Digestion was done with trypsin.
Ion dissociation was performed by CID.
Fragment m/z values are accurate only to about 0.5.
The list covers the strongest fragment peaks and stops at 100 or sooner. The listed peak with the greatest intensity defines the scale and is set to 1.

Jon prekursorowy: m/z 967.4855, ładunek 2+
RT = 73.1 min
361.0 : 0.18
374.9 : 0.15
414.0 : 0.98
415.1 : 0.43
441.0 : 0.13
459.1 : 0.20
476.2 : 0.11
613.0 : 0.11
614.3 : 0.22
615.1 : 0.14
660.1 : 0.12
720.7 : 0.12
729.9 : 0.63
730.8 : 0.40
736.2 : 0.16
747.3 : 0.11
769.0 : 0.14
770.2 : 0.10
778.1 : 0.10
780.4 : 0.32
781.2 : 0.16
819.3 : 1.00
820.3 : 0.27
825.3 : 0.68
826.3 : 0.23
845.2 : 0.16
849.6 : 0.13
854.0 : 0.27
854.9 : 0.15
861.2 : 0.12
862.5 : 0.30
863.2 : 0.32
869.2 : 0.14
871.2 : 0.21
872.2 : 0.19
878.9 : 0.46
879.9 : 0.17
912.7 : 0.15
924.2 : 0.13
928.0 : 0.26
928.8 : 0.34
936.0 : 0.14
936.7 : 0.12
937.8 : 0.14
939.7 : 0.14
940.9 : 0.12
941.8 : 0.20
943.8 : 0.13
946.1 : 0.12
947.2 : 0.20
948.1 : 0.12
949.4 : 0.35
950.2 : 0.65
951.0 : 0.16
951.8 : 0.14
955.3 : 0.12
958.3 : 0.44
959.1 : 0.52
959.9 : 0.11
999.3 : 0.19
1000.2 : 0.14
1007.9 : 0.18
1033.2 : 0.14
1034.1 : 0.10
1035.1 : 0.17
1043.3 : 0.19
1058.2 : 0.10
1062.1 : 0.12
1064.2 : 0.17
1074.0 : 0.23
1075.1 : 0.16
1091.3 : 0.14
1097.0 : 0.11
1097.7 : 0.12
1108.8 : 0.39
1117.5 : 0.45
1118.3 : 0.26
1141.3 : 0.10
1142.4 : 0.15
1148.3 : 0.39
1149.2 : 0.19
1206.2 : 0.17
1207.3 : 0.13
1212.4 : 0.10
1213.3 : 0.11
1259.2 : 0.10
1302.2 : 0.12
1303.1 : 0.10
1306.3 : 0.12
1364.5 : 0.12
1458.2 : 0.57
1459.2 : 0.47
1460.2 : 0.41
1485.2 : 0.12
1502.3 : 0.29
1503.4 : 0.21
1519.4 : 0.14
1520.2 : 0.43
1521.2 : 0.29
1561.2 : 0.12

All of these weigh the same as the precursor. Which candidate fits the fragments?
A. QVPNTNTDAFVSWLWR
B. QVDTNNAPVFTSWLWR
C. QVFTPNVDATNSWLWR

C

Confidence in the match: 90%
Identified fragments: y2 361.0 | y4 660.1 | y6 861.2 | y8 1033.2 | y9 1148.3 | y12 1458.2 | y12(2+) 729.9 | y13(2+) 780.4 | b3 374.9 | b7-NH3 769.0 | prec-H2O(2+) 958.3 | prec-NH3(2+) 959.1 | y8 M+1 1034.1 | y9 M+1 1149.2 | y12 M+1 1459.2